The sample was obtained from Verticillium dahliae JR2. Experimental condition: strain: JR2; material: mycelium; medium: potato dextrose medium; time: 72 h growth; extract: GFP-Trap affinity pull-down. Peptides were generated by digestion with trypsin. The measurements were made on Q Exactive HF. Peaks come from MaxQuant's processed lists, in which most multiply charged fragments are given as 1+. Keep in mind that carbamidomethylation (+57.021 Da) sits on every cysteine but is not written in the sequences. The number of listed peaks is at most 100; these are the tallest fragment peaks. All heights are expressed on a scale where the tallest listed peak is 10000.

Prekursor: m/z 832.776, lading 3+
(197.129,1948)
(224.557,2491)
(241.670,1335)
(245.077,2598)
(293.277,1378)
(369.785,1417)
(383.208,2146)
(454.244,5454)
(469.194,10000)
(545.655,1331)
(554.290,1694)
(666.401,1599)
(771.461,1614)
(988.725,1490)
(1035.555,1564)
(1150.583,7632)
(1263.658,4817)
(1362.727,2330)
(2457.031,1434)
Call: [-17.0265]-QLEDLVPVWAVLDYTNAALVQR
ID confidence: 90%
Molecular formula: C115H178N28O34
Monoisotopic mass: 2495.3060 Da
Explained intensity: 74%
Backbone bonds with an ion: 6 of 21
Organism: Verticillium dahliae
Ion assignments:
* 197.129 = a2
* 245.077 = ED internal
* 383.208 = PVW internal
* 454.244 = PVWA internal
* 469.194 = b4
* 771.461 = y7
* 1035.555 = y9
* 1150.583 = y10
* 1263.658 = y11
* 1362.727 = y12